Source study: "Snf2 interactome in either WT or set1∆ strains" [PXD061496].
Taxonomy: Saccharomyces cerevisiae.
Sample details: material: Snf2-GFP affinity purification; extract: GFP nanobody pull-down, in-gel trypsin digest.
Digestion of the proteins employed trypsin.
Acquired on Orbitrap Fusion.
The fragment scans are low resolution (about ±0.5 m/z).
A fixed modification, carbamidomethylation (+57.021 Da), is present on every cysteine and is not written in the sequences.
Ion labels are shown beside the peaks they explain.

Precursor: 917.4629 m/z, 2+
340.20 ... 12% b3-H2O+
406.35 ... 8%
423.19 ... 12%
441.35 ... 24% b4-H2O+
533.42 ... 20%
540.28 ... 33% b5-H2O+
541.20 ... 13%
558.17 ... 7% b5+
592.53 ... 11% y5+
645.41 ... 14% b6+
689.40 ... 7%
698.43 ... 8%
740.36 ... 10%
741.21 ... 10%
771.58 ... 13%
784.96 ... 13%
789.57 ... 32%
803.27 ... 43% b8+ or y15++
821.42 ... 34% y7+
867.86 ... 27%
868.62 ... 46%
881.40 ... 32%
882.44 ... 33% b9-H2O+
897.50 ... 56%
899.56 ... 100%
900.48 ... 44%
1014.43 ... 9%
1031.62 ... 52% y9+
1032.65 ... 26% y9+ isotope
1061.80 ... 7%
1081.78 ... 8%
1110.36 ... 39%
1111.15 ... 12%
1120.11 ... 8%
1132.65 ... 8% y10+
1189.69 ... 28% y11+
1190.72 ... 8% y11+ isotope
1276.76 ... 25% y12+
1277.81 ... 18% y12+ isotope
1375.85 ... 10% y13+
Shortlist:
  (+27.99)-NSQTVSGTPITQTESKK (70%)
  NS(+27.99)QTVSGTPITQTESKK (10%)
Localization is not certain.
Protein match: Transcription regulatory protein SNF2 (SNF2, P22082); Protein positions: 376-392; Precursor neutral mass: 1832.911 Da